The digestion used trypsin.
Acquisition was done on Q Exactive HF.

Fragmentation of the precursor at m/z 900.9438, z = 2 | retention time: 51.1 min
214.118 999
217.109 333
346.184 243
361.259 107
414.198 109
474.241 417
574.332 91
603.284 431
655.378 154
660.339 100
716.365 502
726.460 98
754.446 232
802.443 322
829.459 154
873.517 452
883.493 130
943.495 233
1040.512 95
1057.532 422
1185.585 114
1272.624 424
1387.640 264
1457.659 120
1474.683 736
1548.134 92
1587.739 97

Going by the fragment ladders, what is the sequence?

The precursor, m/z 900.9438 with charge state 2+, has neutral mass 1799.873 Da.

The y-ion series, read from the C-terminus, with a start of 19.018 (water plus a proton):
y 346.184: +327.166 = residues left unassigned
y 474.241: +128.057 = Q
y 603.284: +129.043 = E
y 716.365: +113.081 = L/I
y 829.459: +113.094 = L/I
y 943.495: +114.036 = N
y 1057.532: +114.037 = N
y 1185.585: +128.053 = Q
y 1272.624: +87.039 = S
y 1387.640: +115.016 = D
y 1474.683: +87.043 = S
Subtracting the last y ion from MH+: 326.20 = residues left unassigned

So far the sequence reads [326.20]SDSQNNLLEQ[327.166], with masses in place of the unread parts. L stands for leucine or isoleucine, which have the same mass.

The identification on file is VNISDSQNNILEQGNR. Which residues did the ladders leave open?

The gap of 326.20 is VNI, calculated 326.195.
The gap of 327.166 is GNR, calculated 327.166.
Its calculated mass is 1799.876 Da, and the precursor gives 1799.873.

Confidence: near certain, 99%
Fragment annotation: 214.118 (b2) | 346.184 (y3) | 474.241 (y4) | 603.284 (y5) | 716.365 (y6) | 829.459 (y7) | 943.495 (y8) | 1040.512 (y9-17) | 1057.532 (y9) | 1185.585 (y10) | 1272.624 (y11) | 1387.640 (y12) | 1457.659 (y13-17) | 1474.683 (y13)